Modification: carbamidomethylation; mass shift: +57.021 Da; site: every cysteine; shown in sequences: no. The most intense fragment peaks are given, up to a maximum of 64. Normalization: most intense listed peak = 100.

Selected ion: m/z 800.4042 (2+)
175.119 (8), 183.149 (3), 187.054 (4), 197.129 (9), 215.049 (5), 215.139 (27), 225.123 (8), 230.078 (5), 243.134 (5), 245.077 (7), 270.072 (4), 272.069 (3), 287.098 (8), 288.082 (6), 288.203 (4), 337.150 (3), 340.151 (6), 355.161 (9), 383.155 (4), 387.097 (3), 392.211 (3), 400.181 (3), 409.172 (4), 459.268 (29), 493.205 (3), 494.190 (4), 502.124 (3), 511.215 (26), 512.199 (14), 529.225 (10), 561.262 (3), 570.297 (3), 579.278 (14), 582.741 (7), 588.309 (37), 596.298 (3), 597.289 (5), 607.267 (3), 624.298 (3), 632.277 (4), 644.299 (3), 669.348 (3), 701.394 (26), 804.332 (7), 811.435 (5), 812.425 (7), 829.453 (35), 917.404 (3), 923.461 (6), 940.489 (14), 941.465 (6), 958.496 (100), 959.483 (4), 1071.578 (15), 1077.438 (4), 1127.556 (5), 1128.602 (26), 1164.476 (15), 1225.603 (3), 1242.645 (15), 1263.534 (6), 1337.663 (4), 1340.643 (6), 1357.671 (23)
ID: EIDNGIEQIEGNLR
ID confidence: 99%
Runners-up: n/a
Modifications: none | Chemical formula: C66H110N20O26 | Monoisotopic mass: 1598.7900 Da | Precursor mass error: +2.4 ppm | Cleavages seen: 11 of 13 | Organism: Sordaria macrospora | Observed mass: 1598.794 Da | Stretches of unproven order: E1-I2, G11-N12
Fragment ions:
175.119 8 y_1
183.149 3 ?
187.054 4 ?
197.129 9 ?
215.049 5 ?
215.139 27 a_2
225.123 8 b_2-H2O
230.078 5 internal DN
243.134 5 b_2
245.077 7 ?
270.072 4 ?
272.069 3 ?
287.098 8 internal DNG
288.082 6 ?
288.203 4 y_2
337.150 3 ?
340.151 6 b_3-H2O
355.161 9 ?
383.155 4 ?
387.097 3 ?
392.211 3 ?
400.181 3 internal IDNG
409.172 4 ?
459.268 29 y_4
493.205 3 ?
494.190 4 ?
502.124 3 ?
511.215 26 b_5-H2O
512.199 14 b_5-NH3
529.225 10 b_5
561.262 3 ?
570.297 3 y_5-H2O
579.278 14 ?
582.741 7 ?
588.309 37 y_5
596.298 3 ?
597.289 5 ?
607.267 3 ?
624.298 3 b_6-H2O
632.277 4 ?
644.299 3 ?
669.348 3 ?
701.394 26 y_6
804.332 7 ?
811.435 5 y_7-H2O
812.425 7 y_7-NH3
829.453 35 y_7
917.404 3 ?
923.461 6 ?
940.489 14 y_8-H2O
941.465 6 y_8-NH3
958.496 100 y_8
959.483 4 ?
1071.578 15 y_9
1077.438 4 ?
1127.556 5 ?
1128.602 26 y_10
1164.476 15 ?
1225.603 3 ?
1242.645 15 y_11
1263.534 6 ?
1337.663 4 ?
1340.643 6 y_12-NH3
1357.671 23 y_12

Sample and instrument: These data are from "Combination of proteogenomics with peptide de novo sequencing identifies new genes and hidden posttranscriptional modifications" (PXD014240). organism=Sordaria macrospora. Experimental condition: strain: R19027 (wild type); genotype: wild type; genome: PRJNA391581; material: mycelium; time: 7 days; medium: BMM liquid medium; method: trypsin digestion, pH 8. Protease: trypsin.